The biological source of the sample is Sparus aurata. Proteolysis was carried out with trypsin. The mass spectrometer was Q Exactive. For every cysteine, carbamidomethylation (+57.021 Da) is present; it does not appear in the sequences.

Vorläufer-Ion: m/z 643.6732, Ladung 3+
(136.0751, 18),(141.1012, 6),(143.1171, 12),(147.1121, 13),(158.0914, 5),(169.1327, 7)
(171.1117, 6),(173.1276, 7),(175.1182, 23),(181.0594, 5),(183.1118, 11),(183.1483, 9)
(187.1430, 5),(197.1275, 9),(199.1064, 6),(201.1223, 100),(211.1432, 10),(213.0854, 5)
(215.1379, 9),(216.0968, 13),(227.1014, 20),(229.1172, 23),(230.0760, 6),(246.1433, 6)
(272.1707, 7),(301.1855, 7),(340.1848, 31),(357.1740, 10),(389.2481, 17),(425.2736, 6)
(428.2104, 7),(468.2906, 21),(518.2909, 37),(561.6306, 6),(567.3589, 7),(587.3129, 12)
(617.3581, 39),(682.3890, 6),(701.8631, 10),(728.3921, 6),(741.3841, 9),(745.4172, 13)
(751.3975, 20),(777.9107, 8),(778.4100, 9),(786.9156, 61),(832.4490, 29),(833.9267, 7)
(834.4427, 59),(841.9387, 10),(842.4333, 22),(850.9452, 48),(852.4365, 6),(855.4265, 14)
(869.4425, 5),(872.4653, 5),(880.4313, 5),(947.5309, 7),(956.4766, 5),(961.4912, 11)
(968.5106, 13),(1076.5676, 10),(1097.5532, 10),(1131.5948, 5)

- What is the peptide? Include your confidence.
  DLQAVRDGLESQVETLR (almost certain)

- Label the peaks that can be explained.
  175.1182  y1 +R
389.2481  y3 +TL
518.2909  y4 +E
617.3581  y5 +V
745.4172  y6 +Q
832.4490  y7 +S
961.4912  y8 +E
1131.5948  y10 +GL
701.8631  y12++ +RD
751.3975  y13++ +V
786.9156  y14++ +A
850.9452  y15++ +Q
229.1172  b2 +DL
357.1740  b3 +Q
428.2104  b4 +A
855.4265  b8
968.5106  b9 +L
1097.5532  b10 +E
158.0914  y1-NH3
728.3921  y6-NH3
777.9107  y14-H2O++
778.4100  y14-NH3++
841.9387  y15-H2O++
842.4333  y15-NH3++
201.1223  a2
143.1171  internal AV-CO
171.1117  internal AV
187.1430  internal TL-CO
197.1275  internal TL-H2O
215.1379  internal TL
216.0968  internal SQ

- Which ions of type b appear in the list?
  b2, b3, b4, b8, b9 and b10.

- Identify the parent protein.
  Desmoplakin b (LOC115591463, A0A671W820), residues 1251 to 1267.